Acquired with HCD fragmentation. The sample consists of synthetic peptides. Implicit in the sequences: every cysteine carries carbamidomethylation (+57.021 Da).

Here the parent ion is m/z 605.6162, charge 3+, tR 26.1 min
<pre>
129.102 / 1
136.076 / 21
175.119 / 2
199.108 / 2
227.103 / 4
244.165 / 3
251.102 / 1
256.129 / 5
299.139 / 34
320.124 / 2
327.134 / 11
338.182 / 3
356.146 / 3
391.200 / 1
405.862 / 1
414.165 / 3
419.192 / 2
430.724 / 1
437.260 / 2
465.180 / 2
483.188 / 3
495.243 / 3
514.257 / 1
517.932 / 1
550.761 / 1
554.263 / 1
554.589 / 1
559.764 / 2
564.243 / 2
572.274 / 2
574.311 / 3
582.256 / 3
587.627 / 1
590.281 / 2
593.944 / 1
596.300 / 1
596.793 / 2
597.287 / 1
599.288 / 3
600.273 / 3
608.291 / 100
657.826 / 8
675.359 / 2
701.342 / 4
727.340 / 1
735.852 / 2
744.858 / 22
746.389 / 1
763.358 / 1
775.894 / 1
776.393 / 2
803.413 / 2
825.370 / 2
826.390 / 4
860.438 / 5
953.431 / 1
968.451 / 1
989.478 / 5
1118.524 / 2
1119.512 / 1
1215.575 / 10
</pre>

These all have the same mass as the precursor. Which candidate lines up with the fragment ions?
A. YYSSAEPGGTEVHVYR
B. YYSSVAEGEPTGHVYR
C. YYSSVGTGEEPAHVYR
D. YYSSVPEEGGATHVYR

Option D, YYSSVPEEGGATHVYR. Number of matched b and y ions: 9 for A, 12 for B, 12 for C and 20 for D.

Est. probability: 0.99
Explained peaks: 608.291: y11++; 299.139: a2; 744.858: y14++; 136.076: immonium Y; 327.134: b2; 1215.575: y11; 657.826: y12++; 860.438: y8; 989.478: y9; 826.390: y15++; 227.103: internal PE; 701.342: y13++; 599.288: y11-H2O++; 495.243: y9++; 582.256: b5-H2O; 356.146: internal PEE; 338.182: y2; 574.311: y4; 414.165: b3; 483.188: b4-H2O; 675.359: y5; 559.764: y10++; 1118.524: y10; 735.852: y14-H2O++; 803.413: y7; 175.119: y1; 199.108: internal PE-CO; 430.724: y8++; 550.761: y10-H2O++; 746.389: y6; 251.102: internal YS